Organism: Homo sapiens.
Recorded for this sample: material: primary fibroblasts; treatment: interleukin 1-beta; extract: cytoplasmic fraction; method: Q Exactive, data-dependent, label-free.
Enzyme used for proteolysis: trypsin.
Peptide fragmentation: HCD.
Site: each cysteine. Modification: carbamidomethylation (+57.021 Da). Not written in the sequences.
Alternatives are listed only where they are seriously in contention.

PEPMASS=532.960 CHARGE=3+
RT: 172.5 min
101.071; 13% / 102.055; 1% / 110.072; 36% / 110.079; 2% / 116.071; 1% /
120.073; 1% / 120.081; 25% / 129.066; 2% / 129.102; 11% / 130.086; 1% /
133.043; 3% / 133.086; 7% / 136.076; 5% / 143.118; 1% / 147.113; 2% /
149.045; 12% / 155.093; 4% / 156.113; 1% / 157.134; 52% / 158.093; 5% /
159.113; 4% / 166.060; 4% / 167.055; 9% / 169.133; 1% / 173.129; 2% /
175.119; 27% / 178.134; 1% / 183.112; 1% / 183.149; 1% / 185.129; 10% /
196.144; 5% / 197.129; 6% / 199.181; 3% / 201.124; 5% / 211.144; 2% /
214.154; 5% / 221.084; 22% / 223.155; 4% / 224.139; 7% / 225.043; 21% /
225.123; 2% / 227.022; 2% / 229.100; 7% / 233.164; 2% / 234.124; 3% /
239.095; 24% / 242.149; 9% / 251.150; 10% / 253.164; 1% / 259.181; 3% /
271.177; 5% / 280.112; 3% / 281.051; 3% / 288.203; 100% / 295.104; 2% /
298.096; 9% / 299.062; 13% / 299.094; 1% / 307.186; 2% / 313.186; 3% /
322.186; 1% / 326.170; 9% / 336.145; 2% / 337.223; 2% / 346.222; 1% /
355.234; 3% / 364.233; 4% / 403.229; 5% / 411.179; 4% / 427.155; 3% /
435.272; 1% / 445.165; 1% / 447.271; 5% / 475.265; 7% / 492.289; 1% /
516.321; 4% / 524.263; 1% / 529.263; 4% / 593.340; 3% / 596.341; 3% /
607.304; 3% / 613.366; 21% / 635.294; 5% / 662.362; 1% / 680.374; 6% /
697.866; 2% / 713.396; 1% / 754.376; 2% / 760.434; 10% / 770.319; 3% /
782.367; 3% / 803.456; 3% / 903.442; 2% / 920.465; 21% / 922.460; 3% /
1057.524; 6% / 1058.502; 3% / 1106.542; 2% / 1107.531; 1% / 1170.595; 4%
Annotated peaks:
175.119 → y(1) +R
288.203 → y(2) +I
403.229 → y(3) +D
613.366 → y(5) +PL
307.186 → y(5)^2
760.434 → y(6) +F
920.465 → y(7) +C
1057.524 → y(8) +H
529.263 → y(8)^2
185.129 → b(2) +AL
313.186 → b(3) +Q
158.093 → y(1)-NH3
271.177 → y(2)-NH3
596.341 → y(5)-NH3
903.442 → y(7)-NH3
697.866 → y(11)-NH3^2
157.134 → a(2)
183.149 → int(PL-CO)
211.144 → int(PL)
214.154 → int(LQ-CO)
223.155 → int(LH-CO)
242.149 → int(LQ)
251.150 → int(LH)
298.096 → int(HC)
326.170 → int(PLD)
355.234 → int(LQL)
364.233 → int(LLH)
411.179 → int(LHC)
445.165 → int(HCF)
492.289 → int(QLLH)
524.263 → int(LLHC)
101.071 → immonium Q
110.072 → immonium H
120.081 → immonium F
133.043 → immonium C(cam)
Top candidate: ALQLLHCFPLDIR isolated at M+1 [90%]
Mods: only the fixed ones
Theoretical neutral mass: 1594.8654 Da
Intensity explained: 60%
Bonds covered: 9 of 12
Source protein: Ubiquitin-like modifier-activating enzyme 6 (UBA6, A0AVT1)
Protein positions: 715-727
Organism: Homo sapiens
Measured neutral mass: 1595.858 Da (M+1 peak)
Stretches of unproven order: A1-L2, P9-L10